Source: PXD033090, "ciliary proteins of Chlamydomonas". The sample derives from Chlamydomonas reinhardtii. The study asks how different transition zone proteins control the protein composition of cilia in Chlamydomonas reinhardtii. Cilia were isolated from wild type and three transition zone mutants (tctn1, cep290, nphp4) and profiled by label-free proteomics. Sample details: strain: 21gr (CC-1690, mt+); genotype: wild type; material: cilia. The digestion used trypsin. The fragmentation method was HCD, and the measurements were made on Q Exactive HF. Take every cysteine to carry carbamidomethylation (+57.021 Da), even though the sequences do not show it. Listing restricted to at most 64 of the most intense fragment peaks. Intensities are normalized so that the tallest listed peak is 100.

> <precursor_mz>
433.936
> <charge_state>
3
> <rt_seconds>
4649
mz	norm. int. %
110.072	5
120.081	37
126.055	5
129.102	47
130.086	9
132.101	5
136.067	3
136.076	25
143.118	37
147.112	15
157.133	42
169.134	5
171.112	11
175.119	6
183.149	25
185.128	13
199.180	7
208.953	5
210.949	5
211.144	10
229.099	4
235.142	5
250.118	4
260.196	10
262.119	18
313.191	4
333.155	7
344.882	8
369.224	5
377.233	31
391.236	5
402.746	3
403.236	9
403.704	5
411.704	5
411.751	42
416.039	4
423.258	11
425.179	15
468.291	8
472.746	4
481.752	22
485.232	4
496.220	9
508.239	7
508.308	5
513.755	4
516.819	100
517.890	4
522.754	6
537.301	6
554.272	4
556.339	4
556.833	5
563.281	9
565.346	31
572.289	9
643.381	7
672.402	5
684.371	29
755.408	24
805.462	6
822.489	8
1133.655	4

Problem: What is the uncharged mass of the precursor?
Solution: Applying (m/z − 1.00728) × 3 yields 1298.786 Da.

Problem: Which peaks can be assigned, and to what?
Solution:
| m/z | ion |
|---|---|
| 175.119 | y1 +R |
| 369.224 | y3 +PP |
| 822.489 | y7 |
| 411.751 | y7^2 |
| 468.291 | y8^2 +L |
| 516.819 | y9^2 +P |
| 344.882 | y9^3 |
| 565.346 | y10^2 +P |
| 377.233 | y10^3 |
| 171.112 | b2 +AV |
| 805.462 | y7-17 |
| 402.746 | y7-18^2 |
| 403.236 | y7-17^2 |
| 556.339 | y10-18^2 |
| 556.833 | y10-17^2 |
| 143.118 | a2 |

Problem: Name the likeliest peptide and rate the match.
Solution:
1) AVPPLPTVRPPR 0.99